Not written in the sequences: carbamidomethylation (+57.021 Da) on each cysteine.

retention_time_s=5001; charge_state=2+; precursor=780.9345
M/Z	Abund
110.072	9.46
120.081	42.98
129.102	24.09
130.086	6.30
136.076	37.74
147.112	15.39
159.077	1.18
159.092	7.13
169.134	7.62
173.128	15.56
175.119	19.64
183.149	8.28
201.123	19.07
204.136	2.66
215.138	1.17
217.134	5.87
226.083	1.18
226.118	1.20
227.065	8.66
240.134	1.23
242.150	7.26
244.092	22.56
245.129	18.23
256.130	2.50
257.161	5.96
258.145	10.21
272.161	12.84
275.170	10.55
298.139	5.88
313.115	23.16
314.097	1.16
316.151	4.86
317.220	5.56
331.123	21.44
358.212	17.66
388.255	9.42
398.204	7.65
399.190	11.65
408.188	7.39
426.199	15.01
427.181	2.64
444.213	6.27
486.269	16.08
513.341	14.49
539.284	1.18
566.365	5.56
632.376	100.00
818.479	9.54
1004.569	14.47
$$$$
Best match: QDSLLSVSVPFLQK
Probability: 99%
Elemental formula: C71H117N17O22 | Calculated mass: 1559.8559 Da | Error: -0.9 ppm | Explained intensity: 74% | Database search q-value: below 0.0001 | Neutral mass: 1559.854 Da | Stretches of unproven order: Q1-D2, S6-V7, S8-V9, P10-F11
Labelled peaks:
147.112: y1
275.170: y2
388.255: y3
632.376: y5
818.479: y7
1004.569: y9
244.092: b2
331.123: b3
444.213: b4
129.102: y1-H2O
130.086: y1-NH3
257.161: y2-H2O
258.145: y2-NH3
226.083: b2-H2O
227.065: b2-NH3
313.115: b3-H2O
314.097: b3-NH3
426.199: b4-H2O
427.181: b4-NH3
539.284: b5-H2O
173.128: internal-SL-CO
201.123: internal-SL
217.134: internal-PF-CO
242.150: internal-LQ
245.129: internal-PF
298.139: internal-DSL-H2O
316.151: internal-DSL
358.212: internal-PFL
486.269: internal-PFLQ
120.081: Imm-F

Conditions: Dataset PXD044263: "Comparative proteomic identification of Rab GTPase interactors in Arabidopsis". The biological material was derived from Arabidopsis thaliana. The sample: strain: Col-0; material: roots; treatment: naphthyl acetic acid; dose: 5 µM; time: 3 days after treatment (17 days growth); medium: 0.3x Murashige and Skoog, 1% sucrose, liquid; extract: anti-GFP co-immunoprecipitation of crosslinked microsomes. enzyme=trypsin. Instrument | Q Exactive.